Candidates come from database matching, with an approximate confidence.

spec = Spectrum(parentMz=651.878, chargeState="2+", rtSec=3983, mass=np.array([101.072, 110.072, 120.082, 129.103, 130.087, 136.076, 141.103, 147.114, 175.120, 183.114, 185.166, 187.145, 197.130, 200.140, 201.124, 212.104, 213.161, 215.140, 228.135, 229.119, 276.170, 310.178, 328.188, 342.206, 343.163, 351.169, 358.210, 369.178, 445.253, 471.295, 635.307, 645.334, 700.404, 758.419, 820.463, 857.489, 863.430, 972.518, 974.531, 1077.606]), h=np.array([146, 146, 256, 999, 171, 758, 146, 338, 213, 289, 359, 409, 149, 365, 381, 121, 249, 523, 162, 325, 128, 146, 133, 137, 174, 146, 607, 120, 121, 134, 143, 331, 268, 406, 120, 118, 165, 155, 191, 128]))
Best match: DIVFKPLNQTK
Confidence in the match: high
Mods: none; Chemical formula: C60H99N15O17; Calculated monoisotopic mass: 1301.7343 Da; Bonds covered: 4 of 10; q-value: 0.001; Observed mass: 1301.741 Da; Order not shown by the fragments: D1-I2, F4-P6, L7-T10
Annotation: imm(Q) = 101.07, imm(F) = 120.08, y1-H2O = 129.10, y1-NH3 = 130.09, y1 = 147.11, a2 = 201.12, b2 = 229.12, b3-H2O = 310.18, b3 = 328.19, y3-H2O = 358.21, b6 = 700.40

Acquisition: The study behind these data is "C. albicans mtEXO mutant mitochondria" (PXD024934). Sample source (organism): Candida albicans. Conditions of this sample: material: isolated mitochondria; extract: FASP trypsin digest. Proteolytic enzyme: trypsin. Setup: LTQ Orbitrap Elite, HCD.